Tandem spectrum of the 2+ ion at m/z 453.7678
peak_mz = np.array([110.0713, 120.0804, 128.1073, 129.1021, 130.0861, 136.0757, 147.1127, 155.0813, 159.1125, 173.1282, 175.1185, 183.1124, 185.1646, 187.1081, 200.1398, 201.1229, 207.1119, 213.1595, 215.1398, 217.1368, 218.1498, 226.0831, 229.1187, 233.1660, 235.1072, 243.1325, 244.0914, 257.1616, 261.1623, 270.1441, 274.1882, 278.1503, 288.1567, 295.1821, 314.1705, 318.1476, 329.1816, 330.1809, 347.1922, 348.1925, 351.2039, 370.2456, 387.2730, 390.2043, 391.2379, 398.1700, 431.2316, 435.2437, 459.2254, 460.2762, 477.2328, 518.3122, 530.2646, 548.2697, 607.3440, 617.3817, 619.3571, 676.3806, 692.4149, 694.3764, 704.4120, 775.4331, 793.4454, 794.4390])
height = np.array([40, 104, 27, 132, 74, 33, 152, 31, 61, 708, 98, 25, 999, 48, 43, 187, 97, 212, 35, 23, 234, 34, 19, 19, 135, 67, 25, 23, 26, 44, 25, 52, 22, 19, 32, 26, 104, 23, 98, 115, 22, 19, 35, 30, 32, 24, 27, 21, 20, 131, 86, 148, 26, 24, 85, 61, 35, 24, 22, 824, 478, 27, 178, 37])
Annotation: 147.1127 [y1]; 218.1498 [y2]; 347.1922 [y3]; 460.2762 [y4]; 607.3440 [y5]; 694.3764 [y6]; 793.4454 [y7]; 213.1595 [b2]; 129.1021 [y1-H2O]; 130.0861 [y1-NH3]; 200.1398 [y2-H2O]; 201.1229 [y2-NH3]; 329.1816 [y3-H2O]; 775.4331 [y7-H2O]; 185.1646 [a2]; 159.1125 [internal VS-CO]; 187.1081 [internal VS]; 207.1119 [internal SF-CO]; 215.1398 [internal LE-CO]; 235.1072 [internal SF]; 243.1325 [internal LE]; 314.1705 [internal LEA]; 330.1809 [internal SFL-H2O]; 348.1925 [internal SFL]; 390.2043 [internal FLE]; 477.2328 [internal SFLE]; 120.0804 [imm F]
First choice: LVSFLEAK
Chance of being right: 99%
PTMs: none; Chemical formula: C43H71N9O12; Mass error: -1.3 ppm; Order not shown by the fragments: none

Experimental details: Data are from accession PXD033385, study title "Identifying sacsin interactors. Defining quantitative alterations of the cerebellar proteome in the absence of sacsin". The study covers Homo sapiens and Mus musculus. Recorded for this sample: strain: C57BL/6; material: cerebellum; genotype: wild type; extract: whole tissue lysate (8 M urea); method: Orbitrap Exploris 480. Proteolytic enzyme: trypsin. The data were collected using HCD fragmentation.